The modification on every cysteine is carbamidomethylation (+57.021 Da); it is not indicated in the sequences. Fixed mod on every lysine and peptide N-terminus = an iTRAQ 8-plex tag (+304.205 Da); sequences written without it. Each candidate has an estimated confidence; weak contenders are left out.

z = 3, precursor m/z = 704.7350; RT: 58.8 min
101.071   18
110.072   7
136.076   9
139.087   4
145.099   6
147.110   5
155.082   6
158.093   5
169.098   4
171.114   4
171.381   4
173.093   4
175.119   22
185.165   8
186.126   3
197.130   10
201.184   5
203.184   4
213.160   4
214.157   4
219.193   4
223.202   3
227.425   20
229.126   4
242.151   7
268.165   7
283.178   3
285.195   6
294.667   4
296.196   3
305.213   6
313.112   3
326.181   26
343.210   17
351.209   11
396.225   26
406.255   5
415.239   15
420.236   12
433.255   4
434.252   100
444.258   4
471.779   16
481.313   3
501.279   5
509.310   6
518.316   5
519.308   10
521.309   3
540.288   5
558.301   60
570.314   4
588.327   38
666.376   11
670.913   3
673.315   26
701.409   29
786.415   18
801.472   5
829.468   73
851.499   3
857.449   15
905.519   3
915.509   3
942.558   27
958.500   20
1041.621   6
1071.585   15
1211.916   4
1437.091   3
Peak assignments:
mz,ion
101.071,Imm-Q
145.099,int. TA-CO
155.082,int. PG
158.093,y1-NH3
169.098,int. PA
171.114,int. GL
173.093,int. TA
175.119,y1
185.165,int. LV-CO
213.160,int. LV
214.157,int. LQ-CO
229.126,y2-NH3
242.151,int. LQ
268.165,int. PGL
305.213,cleaved tag
326.181,y3-NH3
343.210,y3
396.225,int. PGLQ
406.255,a1
434.252,b1
444.258,y4
501.279,y5
509.310,int. PGLQL
540.288,y6-H2O
558.301,y6
570.314,b3-H2O
588.327,b3
673.315,y7
701.409,b4
786.415,y8
829.468,b5
857.449,y9
942.558,b6
958.500,y10
1041.621,b7
1071.585,y11
Shortlist:
1. EPGLQLVLTALDGGTPAR (confidence 99%)
Chemical formula: C86[13C]7H158N25[15N]O29; Calculated monoisotopic mass: 2111.1893 Da; Error: -2.9 ppm; Explained intensity: 75%; Bonds covered: 15 of 17; Species: Capra hircus; Neutral mass: 2111.183 Da; Stretches of unproven order: P2-G3, P16-A17

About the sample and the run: Species: Capra hircus. The sample: strain: Anhui white goat; material: ovary; itraq mix: prepubertal and pubertal ovaries. Digestion of the proteins employed trypsin. Note that the instrument was Q Exactive HF.